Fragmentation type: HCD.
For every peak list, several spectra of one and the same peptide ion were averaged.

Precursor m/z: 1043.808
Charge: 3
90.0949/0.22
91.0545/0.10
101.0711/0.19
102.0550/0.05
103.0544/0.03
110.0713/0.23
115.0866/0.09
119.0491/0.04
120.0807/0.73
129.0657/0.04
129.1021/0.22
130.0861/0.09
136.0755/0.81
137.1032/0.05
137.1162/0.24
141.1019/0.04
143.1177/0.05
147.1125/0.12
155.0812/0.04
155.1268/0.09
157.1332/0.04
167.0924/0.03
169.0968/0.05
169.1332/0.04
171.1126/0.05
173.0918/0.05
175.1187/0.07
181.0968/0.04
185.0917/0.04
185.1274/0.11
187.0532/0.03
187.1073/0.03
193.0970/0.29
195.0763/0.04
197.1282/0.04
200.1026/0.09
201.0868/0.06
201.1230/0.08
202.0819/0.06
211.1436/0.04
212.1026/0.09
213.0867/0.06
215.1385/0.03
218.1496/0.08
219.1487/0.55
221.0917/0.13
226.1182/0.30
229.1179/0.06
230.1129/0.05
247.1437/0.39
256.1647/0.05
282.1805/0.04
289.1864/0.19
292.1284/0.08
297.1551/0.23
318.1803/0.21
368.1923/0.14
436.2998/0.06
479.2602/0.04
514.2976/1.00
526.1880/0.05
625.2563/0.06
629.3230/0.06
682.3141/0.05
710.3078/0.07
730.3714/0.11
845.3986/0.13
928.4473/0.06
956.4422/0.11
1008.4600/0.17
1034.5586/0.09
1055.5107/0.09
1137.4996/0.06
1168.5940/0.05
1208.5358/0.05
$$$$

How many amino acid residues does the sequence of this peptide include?
Peptide length = 29 residues.

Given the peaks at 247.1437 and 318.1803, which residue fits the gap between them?
Measured gap 71.0366 versus residue mass 71.0371: a match to alanine (A).

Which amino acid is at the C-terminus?
K = lysine.

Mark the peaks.
147.11: y1 +K | 218.15: y2 +A | 289.19: y3 +A | 514.30: y5 +PQ | 629.32: y6 +D | 730.37: y7 +T | 845.40: y8 +D | 1008.46: y9 +Y | 1137.50: y10 +E | 1208.54: y11 +A | 247.14: b2 +FV | 318.18: b3 +A | 956.44: b9 | 1055.51: b10 +V | 1168.59: b11 +I | 129.10: y1-H2O | 130.09: y1-NH3 | 201.12: y2-NH3 | 219.15: a2 | 928.45: a9 | 143.12: VA-CO internal | 157.13: AL-CO internal | 171.11: VA internal | 173.09: AE-CO internal | 185.09: DP-CO internal | 185.13: AL internal | 193.10: GY-CO internal | 200.10: QA internal | 201.09: AE internal | 202.08: NS internal | 212.10: QT-H2O internal | 213.09: DP internal | 221.09: GY internal | 226.12: PQ internal | 229.12: LD internal | 230.11: QT internal | 292.13: YQ internal | 297.16: PQA internal | 368.19: PQAA internal | 101.07: Q immonium | 102.06: E immonium | 110.07: H immonium | 120.08: F immonium | 136.08: Y immonium

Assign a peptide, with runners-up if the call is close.
FVALDDTGHVINSGYQTCAEYDTDPQAAK
Match probability: 99%
Other candidates: nothing close

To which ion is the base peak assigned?
The peak at m/z 514.2976 comes from y5, that is, the last 5 residues (PQAAK), charge 1+.